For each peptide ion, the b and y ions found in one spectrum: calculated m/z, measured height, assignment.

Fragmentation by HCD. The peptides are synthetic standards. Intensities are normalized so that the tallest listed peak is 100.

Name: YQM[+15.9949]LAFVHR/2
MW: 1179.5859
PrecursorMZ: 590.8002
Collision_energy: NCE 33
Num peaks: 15
175.119 58 y1
292.129 71 b2
312.178 35 y2
371.722 2 y6^2+
411.246 30 y3
439.165 31 b3
445.239 9 y7^2+
509.269 4 y8^2+
552.249 4 b4
558.315 65 y4
623.286 2 b5
629.352 100 y5
742.436 85 y6
889.471 72 y7
1017.530 3 y8

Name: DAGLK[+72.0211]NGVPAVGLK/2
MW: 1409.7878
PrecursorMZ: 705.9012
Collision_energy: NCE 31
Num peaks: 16
147.113 18 y1
187.071 35 b2
244.093 100 b3
260.197 6 y2
317.218 29 y3
357.177 25 b4
416.287 10 y4
487.324 4 y5
557.293 13 b5
576.306 3 b12^2+
584.377 80 y6
683.445 6 y7
740.466 24 y8
854.509 1 y9
924.479 3 b9
1094.584 1 b11

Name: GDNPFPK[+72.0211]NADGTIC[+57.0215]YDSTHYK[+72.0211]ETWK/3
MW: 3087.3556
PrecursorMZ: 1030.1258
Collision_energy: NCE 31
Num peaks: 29
147.113 25 y1
173.056 17 b2
287.099 98 b3
333.192 20 y2
384.151 100 b4
434.240 34 y3
507.238 3 b9^2+
531.220 38 b5
532.264 9 y7^2+
563.282 23 y4
626.304 16 y9^2+
683.817 8 y10^2+
763.398 13 y5
765.349 7 y11^2+
828.389 4 b7
926.462 21 y6
942.432 5 b8
980.941 6 y15^2+
1013.469 21 b9
1063.521 19 y7
1073.973 1 y17^2+
1164.568 4 y8
1185.517 8 b11
1251.600 22 y9
1279.579 2 y20^2+
1366.627 12 y10
1401.639 1 y22^2+
1529.691 9 y11
1837.770 1 b16